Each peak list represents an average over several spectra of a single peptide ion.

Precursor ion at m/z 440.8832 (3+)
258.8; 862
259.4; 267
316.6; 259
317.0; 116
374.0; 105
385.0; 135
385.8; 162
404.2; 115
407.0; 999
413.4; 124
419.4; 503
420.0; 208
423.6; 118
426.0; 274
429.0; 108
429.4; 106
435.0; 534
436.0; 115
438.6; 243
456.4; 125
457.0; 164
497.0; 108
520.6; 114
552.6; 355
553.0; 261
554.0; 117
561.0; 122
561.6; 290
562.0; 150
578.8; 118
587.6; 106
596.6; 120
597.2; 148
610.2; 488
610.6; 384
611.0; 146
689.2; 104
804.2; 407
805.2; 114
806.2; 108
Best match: TPEM(ox)VDDLKEK
Assignment confidence: 0.99
Also possible: n/a
Mods: oxidation on M4
Theoretical neutral mass: 1319.6279 Da
Intensity explained: 27%
Peak assignments: y3 404.2; y4++ 259.4; y5++ 316.6; y7++ 423.6; y9++ 562.0; y10++ 610.2; b6 689.2; b7 804.2; precursor-H2O+++ 435.0; b7 M+1 805.2

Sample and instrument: organism=Danio rerio. Fragmentation: CID. Fragments were measured at unit resolution, so match them within 0.5 m/z.